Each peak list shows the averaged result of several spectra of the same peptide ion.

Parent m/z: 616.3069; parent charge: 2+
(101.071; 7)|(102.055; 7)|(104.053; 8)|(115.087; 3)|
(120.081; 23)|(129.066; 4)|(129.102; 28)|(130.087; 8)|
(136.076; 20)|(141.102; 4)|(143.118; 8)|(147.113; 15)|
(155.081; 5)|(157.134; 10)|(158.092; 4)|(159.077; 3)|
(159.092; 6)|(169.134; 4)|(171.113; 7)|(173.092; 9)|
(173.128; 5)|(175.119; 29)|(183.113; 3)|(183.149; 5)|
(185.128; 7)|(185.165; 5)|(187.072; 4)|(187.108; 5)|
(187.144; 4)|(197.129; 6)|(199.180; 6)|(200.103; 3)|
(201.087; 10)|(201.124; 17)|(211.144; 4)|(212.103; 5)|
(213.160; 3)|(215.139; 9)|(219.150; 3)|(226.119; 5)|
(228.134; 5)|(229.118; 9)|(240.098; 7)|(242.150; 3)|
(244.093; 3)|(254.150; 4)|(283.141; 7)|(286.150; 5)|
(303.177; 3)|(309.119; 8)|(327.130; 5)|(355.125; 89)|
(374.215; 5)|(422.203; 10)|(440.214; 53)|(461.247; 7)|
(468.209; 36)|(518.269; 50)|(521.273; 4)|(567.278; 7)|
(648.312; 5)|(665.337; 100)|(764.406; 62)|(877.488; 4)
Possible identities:
1. Q(pyro)GADIVFGSAQR	99%
Formula: C53H82N16O18; Theoretical neutral mass: 1230.5993 Da; Share of listed intensity explained: 69%; Cleavages seen: 9 of 11; Source protein: Glycine dehydrogenase (decarboxylating) (gcvP, P33195)
Marked peaks: Imm-Q 101.071 | Imm-F 120.081 | int(GA) 129.066 | y1-NH3 158.092 | int(SA) 159.077 | y1 175.119 | int(IV-CO) 185.165 | int(AD) 187.072 | int(AQ) 200.103 | int(DI-CO) 201.124 | a3 212.103 | int(IV) 213.160 | int(DI) 229.118 | b3 240.098 | int(GAD) 244.093 | y2-NH3 286.150 | y2 303.177 | a4 327.130 | b4 355.125 | y3 374.215 | a5 440.214 | y4 461.247 | b5 468.209 | y5 518.269 | b6 567.278 | y6-NH3 648.312 | y6 665.337 | y7 764.406 | y8 877.488

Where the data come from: The sample analysed here came from Escherichia coli. For these spectra the fragmentation method was HCD.